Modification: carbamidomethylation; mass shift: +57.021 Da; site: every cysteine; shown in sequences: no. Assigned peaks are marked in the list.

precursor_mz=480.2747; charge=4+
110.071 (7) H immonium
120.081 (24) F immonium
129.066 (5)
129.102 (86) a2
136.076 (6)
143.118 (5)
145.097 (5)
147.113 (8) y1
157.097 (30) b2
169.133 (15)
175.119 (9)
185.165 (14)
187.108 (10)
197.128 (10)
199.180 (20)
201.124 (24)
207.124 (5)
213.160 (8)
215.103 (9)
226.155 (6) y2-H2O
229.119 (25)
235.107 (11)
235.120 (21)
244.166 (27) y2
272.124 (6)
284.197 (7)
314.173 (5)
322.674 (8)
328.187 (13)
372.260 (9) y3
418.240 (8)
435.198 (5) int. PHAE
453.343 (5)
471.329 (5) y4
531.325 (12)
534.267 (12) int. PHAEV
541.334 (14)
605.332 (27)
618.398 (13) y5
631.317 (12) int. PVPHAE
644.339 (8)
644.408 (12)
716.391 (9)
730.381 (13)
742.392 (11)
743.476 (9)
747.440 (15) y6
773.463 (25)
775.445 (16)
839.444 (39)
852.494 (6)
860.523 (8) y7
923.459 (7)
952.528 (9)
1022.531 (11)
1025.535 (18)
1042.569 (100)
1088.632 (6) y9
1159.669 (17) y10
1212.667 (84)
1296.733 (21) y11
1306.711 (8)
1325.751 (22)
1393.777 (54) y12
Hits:
1. VGATPVPHAEVLEFVKPK, probability 0.99
Chemical formula: C90H144N22O24 | Precursor error: -1.4 ppm | Backbone bonds with an ion: 12 of 17 | Order taken from the database: V1-G2, A3-V6, E10-V11

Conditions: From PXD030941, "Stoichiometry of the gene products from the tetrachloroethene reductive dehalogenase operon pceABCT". Enzymatic digestion was performed using trypsin. Instrument for these spectra: Orbitrap Exploris 480.